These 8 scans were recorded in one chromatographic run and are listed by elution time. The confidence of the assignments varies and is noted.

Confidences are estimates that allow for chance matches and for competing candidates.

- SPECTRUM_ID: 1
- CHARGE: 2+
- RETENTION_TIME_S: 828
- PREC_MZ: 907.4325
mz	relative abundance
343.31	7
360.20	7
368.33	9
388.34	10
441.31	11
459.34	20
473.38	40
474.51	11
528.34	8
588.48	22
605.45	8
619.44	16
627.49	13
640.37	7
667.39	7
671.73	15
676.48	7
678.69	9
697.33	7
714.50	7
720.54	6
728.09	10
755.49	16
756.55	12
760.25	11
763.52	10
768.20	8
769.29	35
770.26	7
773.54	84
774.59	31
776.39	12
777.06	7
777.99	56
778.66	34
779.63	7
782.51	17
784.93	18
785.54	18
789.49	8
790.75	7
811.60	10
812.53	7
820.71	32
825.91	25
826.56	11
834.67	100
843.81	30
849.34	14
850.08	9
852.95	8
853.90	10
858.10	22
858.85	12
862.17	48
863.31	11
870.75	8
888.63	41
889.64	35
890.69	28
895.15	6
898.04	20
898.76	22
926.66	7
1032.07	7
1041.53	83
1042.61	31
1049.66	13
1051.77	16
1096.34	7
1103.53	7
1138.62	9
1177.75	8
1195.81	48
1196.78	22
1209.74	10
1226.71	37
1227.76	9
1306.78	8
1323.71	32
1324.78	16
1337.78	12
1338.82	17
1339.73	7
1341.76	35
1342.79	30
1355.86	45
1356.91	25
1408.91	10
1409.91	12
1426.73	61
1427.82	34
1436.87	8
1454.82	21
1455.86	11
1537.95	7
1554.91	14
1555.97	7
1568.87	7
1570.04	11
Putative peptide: VC[Carbamidomethyl]KAC[Carbamidomethyl]GSYN[Deamidated]GKDINVK
Reliability: firm
Other candidates: none found
Annotated peaks: {"y4": 473.38, "y5": 588.48, "y7": 773.54, "y8": 888.63, "y9": 1051.77, "y10": 1138.62, "y11": 1195.81, "y12": 1355.86, "y12++": 678.69, "y13": 1426.73, "y14": 1554.91, "y14++": 777.99, "y15++": 858.10, "b3": 388.34, "b4": 459.34, "b5": 619.44, "b6": 676.48, "b7": 763.52, "b8": 926.66, "b9": 1041.53, "b11": 1226.71, "b12": 1341.76, "b13": 1454.82, "b13++": 728.09, "b14": 1568.87, "b15++": 834.67, "y3-NH3": 343.31, "y7-H2O": 755.49, "y8-H2O": 870.75, "y11-H2O": 1177.75, "y12-H2O": 1337.78, "y12-NH3": 1338.82, "y14-NH3": 1537.95, "b4-H2O": 441.31, "b11-NH3": 1209.74, "b12-H2O": 1323.71, "b13-H2O": 1436.87, "precursor-H2O++": 898.76, "y4 M+1": 474.51, "y7 M+1": 774.59, "b9 M+1": 1042.61, "y11 M+1": 1196.78, "b11 M+1": 1227.76, "b12-H2O M+1": 1324.78, "y12-NH3 M+1": 1339.73, "b12 M+1": 1342.79, "y12 M+1": 1356.91, "y13 M+1": 1427.82, "b13 M+1": 1455.86, "y14 M+1": 1555.97}

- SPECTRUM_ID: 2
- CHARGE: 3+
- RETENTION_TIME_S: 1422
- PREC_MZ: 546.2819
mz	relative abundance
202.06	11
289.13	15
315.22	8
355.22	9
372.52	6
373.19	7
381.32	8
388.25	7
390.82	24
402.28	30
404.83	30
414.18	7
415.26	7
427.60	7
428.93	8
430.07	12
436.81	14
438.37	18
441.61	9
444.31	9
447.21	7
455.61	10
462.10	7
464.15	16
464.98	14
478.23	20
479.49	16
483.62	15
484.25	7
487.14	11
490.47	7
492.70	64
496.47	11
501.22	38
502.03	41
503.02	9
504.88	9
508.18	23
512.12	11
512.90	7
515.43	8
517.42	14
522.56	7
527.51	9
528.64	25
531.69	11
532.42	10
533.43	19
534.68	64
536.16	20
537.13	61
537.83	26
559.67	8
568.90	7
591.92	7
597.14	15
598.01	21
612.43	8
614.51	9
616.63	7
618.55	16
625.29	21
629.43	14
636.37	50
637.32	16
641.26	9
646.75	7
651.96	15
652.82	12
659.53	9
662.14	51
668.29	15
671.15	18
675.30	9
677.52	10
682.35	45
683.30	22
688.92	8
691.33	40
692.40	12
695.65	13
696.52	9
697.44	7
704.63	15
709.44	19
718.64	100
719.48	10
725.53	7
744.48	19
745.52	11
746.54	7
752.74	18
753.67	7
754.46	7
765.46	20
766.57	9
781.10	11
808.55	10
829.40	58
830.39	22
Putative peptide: TKGTIQN[Deamidated]QESFLNR
Reliability: good
Other candidates: TKGTIQNQ[Deamidated]ESFLNR, speculative
The doubt is over which residue is modified.
Annotated peaks (top candidate): {"y2": 289.13, "y3": 402.28, "y5": 636.37, "y6": 765.46, "y7++": 447.21, "y8++": 504.88, "y9++": 568.90, "y10++": 625.29, "y12++": 704.63, "b4": 388.25, "b6": 629.43, "b6++": 315.22, "b7": 744.48, "b8++": 436.81, "b11++": 618.55, "b5-NH3": 484.25, "b9++ or b5": 501.22, "y5 M+1": 637.32, "b7 M+1": 745.52, "y6 M+1": 766.57}

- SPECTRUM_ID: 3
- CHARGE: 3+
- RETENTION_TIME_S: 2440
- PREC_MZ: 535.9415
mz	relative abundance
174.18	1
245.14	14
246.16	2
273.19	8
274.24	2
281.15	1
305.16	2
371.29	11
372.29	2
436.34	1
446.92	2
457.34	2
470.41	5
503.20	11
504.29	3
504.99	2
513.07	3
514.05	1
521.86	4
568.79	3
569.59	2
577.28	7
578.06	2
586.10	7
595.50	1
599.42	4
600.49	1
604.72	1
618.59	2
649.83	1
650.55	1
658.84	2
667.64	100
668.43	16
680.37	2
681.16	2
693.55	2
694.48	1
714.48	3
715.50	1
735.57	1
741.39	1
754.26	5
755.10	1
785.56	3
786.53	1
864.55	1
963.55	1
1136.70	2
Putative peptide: [Delta:H(2)C(2)]-VFYQEKADEVPVR
Reliability: fair
Other candidates: none found
Annotated peaks: {"y3": 371.29, "y4": 470.41, "y5": 599.42, "y6": 714.48, "y7": 785.56, "y9++": 521.86, "y10++": 586.10, "y11++": 667.64, "b2": 273.19, "b5": 693.55, "b7++": 446.92, "b9++": 568.79, "y9-H2O++": 513.07, "a2": 245.14, "y3 M+1": 372.29, "y5 M+1": 600.49, "b5 M+1": 694.48, "y6 M+1": 715.50, "y7 M+1": 786.53}

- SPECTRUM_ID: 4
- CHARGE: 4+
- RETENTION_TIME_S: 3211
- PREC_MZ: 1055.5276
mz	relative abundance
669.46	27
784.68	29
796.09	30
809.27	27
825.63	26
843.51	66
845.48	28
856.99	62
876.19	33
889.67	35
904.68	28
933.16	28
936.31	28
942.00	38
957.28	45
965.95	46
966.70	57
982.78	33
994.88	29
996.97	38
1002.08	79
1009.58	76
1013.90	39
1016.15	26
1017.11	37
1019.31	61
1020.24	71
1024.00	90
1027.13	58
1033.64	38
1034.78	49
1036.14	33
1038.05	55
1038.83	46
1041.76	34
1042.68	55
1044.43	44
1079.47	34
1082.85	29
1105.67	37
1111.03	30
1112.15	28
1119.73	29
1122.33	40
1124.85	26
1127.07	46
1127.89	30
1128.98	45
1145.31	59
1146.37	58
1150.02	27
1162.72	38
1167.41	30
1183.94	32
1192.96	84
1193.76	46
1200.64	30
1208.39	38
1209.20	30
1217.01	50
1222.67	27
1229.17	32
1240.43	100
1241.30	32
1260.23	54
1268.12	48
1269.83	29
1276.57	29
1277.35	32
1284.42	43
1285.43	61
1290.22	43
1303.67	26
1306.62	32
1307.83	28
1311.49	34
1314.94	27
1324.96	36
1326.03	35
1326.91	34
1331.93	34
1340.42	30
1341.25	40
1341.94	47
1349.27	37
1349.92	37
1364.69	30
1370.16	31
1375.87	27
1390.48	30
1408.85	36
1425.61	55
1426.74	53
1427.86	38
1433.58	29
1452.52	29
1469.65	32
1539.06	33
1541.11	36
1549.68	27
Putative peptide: KN[Deamidated]QLINEFKTHESDTGSPEVQIAILTDSINNLNEHLR
Reliability: speculative
Other candidates: KNQ[Deamidated]LINEFKTHESDTGSPEVQIAILTDSINNLNEHLR, speculative; KNQLIN[Deamidated]EFKTHESDTGSPEVQIAILTDSINNLNEHLR, speculative; KNQLINEFKTHESDTGSPEVQ[Deamidated]IAILTDSINNLNEHLR, speculative
The doubt is over which residue is modified.
Annotated peaks (top candidate): {"y8": 1009.58, "y12": 1425.61, "y20++": 1145.31, "y23+++": 845.48, "y26++": 1433.58, "b24++": 1341.25, "b28++": 1549.68, "b33+++": 1222.67, "b10-NH3": 1200.64, "b20-H2O++": 1119.73, "y12 M+1": 1426.74}

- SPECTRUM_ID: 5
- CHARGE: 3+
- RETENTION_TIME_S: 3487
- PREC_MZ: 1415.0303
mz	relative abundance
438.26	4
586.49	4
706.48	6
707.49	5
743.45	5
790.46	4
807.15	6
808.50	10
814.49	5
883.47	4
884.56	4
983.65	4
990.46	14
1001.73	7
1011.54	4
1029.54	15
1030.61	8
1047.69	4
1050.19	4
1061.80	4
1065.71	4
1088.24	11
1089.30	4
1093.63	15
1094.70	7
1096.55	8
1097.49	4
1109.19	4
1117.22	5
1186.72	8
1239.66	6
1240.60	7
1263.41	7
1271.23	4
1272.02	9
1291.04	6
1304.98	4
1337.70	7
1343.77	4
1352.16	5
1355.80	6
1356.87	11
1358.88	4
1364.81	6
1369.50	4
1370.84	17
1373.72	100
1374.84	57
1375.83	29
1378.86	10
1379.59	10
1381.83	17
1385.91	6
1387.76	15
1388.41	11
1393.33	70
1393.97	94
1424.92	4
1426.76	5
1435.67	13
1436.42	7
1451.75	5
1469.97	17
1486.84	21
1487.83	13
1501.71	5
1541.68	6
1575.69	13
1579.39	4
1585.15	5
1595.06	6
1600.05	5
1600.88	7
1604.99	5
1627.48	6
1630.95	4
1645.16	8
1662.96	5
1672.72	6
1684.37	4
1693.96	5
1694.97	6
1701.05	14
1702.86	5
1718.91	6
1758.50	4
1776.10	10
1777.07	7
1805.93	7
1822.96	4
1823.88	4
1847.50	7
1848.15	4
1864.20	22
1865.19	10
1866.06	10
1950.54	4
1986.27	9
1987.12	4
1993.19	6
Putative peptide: RM[Oxidation]NIFEASQPN[Deamidated]FLEQ[Deamidated]LDLSKYTLLPNTAGASTAEEAVR
Reliability: tentative
Other candidates: RM[Oxidation]NIFEASQ[Deamidated]PNFLEQ[Deamidated]LDLSKYTLLPNTAGASTAEEAVR, speculative
The doubt is over which residue is modified.
Annotated peaks (top candidate): {"y10": 990.46, "y14": 1373.72, "y15": 1486.84, "y16": 1600.05, "y17": 1701.05, "y18": 1864.20, "y21++": 1096.55, "y27++": 1469.97, "y29++": 1575.69, "y32++": 1718.91, "b9": 1093.63, "b14": 1694.97, "b21++": 1272.02, "b23++": 1379.59, "b28++": 1627.48, "y14-H2O": 1355.80, "y14-NH3": 1356.87, "b6-NH3": 790.46, "b15-H2O": 1805.93, "b24++ or b12-NH3": 1435.67, "b9 M+1": 1094.70, "y14 M+1": 1374.84, "y15 M+1": 1487.83, "y18 M+1": 1865.19}

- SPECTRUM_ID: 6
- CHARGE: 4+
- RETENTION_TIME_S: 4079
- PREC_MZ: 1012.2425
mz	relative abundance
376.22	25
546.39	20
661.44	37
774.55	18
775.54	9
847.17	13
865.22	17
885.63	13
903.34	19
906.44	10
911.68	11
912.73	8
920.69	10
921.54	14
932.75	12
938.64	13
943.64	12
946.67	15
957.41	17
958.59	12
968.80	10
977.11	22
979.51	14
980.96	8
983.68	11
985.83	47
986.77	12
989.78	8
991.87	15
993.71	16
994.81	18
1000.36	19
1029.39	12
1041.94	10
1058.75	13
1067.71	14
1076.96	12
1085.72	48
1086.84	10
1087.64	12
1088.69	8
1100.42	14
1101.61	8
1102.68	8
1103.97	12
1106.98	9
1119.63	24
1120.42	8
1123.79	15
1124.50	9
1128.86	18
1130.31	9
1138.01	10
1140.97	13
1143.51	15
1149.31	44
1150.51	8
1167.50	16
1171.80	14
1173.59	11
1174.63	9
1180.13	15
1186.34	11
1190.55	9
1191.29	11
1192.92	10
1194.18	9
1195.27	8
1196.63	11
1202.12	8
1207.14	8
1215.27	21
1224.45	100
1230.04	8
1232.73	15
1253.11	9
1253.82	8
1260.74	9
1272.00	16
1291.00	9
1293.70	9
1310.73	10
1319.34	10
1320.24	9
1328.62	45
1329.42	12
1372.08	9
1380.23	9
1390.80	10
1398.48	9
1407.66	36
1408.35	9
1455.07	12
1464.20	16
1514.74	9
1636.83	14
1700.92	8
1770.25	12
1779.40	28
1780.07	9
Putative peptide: ELVVQAGNTGTQDKATDLQ[Deamidated]SIQDEISALTDEIDGISNR
Reliability: speculative
Other candidates: ELVVQAGNTGTQ[Deamidated]DKATDLQSIQDEISALTDEIDGISNR, speculative; ELVVQ[Deamidated]AGNTGTQDKATDLQSIQDEISALTDEIDGISNR, speculative; ELVVQAGN[Deamidated]TGTQDKATDLQSIQDEISALTDEIDGISNR, speculative
The doubt is over which residue is modified.
Annotated peaks (top candidate): {"y3": 376.22, "y5": 546.39, "y6": 661.44, "y7": 774.55, "y10": 1119.63, "y11": 1232.73, "y13": 1390.80, "y17++": 938.64, "b17++": 865.22, "b18++": 921.54, "b19++": 985.83, "b25++": 1328.62, "b27++": 1407.66, "b29++": 1514.74, "b31++": 1636.83, "b34++": 1779.40, "a17": 1700.92, "y7 M+1": 775.54}

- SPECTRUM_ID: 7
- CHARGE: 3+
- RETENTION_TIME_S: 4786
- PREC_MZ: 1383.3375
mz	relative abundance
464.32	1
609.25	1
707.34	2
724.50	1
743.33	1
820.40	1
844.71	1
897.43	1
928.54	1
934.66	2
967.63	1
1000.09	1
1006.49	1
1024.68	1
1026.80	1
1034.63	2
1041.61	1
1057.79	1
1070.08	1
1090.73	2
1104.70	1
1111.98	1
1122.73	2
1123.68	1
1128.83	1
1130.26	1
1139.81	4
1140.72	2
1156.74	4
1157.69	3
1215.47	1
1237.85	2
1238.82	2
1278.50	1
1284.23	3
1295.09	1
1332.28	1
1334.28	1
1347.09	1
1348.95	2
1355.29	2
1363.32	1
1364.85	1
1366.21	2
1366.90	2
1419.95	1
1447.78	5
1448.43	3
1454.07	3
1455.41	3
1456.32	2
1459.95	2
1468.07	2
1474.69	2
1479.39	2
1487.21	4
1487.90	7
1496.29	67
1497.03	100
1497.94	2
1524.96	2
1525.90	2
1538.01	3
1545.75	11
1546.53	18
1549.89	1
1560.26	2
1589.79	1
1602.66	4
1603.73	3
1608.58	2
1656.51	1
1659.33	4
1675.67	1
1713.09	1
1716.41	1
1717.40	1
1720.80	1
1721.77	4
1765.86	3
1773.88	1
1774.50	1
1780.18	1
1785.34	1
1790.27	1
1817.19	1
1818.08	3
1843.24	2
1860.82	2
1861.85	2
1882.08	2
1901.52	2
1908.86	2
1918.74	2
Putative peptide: ANQNSSN[Deamidated]DLLVPGAAQAIDQ[Deamidated]MKLEIASEFGVNLGADTTSR
Reliability: tentative
Other candidates: ANQNSSNDLLVPGAAQ[Deamidated]AIDQ[Deamidated]MKLEIASEFGVNLGADTTSR, speculative; ANQNSSN[Deamidated]DLLVPGAAQ[Deamidated]AIDQMKLEIASEFGVNLGADTTSR, speculative; AN[Deamidated]QNSSNDLLVPGAAQAIDQ[Deamidated]MKLEIASEFGVNLGADTTSR, speculative
The doubt is over which residue is modified.
Annotated peaks (top candidate): {"y13": 1366.90, "y15": 1524.96, "y24++": 1284.23, "y29++": 1496.29, "y30++": 1545.75, "y31++": 1602.66, "y32++": 1659.33, "b33++": 1721.77, "b36++": 1843.24, "b11-H2O": 1139.81, "y15 M+1": 1525.90}

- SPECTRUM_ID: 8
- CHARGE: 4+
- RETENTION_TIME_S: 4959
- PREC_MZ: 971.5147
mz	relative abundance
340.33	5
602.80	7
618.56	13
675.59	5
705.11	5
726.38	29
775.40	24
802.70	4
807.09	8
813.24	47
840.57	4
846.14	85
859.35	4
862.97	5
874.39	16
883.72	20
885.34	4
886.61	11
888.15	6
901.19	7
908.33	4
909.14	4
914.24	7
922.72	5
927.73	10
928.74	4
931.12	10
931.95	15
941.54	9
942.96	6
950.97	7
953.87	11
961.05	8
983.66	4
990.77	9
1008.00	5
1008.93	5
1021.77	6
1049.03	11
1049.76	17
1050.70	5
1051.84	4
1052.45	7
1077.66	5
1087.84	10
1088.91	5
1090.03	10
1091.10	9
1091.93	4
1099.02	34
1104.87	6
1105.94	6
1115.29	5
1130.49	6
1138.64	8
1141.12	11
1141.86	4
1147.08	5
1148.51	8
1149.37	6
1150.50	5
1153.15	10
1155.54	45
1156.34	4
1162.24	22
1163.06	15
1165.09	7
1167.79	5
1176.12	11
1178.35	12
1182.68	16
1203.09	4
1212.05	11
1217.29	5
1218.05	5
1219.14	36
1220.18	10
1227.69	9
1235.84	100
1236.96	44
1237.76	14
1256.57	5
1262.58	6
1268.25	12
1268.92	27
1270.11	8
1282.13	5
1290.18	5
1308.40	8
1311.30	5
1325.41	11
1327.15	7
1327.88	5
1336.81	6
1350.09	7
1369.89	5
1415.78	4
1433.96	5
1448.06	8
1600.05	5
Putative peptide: unknown

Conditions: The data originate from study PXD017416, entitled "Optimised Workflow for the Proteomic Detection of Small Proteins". The sample derives from Bacillus subtilis subsp. subtilis str. 168. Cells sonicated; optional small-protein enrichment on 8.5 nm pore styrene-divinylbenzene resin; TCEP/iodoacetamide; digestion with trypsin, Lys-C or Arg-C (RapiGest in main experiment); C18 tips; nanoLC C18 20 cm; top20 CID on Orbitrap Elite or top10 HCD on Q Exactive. Conditions of this sample: strain: 168 trp+; material: cells (intracellular proteins); extract: Arg-C digest; method: LTQ Orbitrap Elite, CID. Proteins were proteolysed with trypsin. Fragmentation type: CID. Fragment m/z values are accurate only to about 0.5.